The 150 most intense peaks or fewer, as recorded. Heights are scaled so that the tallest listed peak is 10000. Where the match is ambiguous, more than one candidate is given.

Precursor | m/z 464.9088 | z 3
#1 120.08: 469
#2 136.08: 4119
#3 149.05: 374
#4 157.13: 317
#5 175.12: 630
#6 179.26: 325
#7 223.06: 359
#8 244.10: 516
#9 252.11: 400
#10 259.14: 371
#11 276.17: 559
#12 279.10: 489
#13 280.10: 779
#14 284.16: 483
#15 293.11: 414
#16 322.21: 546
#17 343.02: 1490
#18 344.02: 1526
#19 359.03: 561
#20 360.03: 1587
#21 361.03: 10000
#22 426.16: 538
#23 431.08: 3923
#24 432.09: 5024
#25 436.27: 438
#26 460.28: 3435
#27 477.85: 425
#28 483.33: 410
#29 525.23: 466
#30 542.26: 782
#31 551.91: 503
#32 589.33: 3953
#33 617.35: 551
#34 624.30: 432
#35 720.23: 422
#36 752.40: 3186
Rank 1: VNEAGAVYEALTR 0.99
PTMs: none; Theoretical neutral mass: 1391.7045 Da; Explained intensity: 35%; Backbone bonds with an ion: 6 of 12; Measured neutral mass: 1391.705 Da; Stretches of unproven order: V1-A6, A10-L11
Peak assignments:
* 136.08 = imm. Y
* 589.33 = y5+
* 460.28 = y4+
* 752.40 = y6+
* 542.26 = b6+
* 175.12 = y1+
* 276.17 = y2+
* 525.23 = b6-NH3+
* 624.30 = b7-NH3+
* 259.14 = y2-NH3+

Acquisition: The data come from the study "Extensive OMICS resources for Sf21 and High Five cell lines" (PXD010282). Species listed for the study: Spodoptera frugiperda and Trichoplusia ni. Sample conditions: strain: High Five; material: cells; extract: tryptic peptides, high pH reversed-phase prefractionated; method: MaxQuant Andromeda peak list, HCD FTMS. enzyme=trypsin. Fragments with a clear isotope pattern were recalculated as singly charged ions.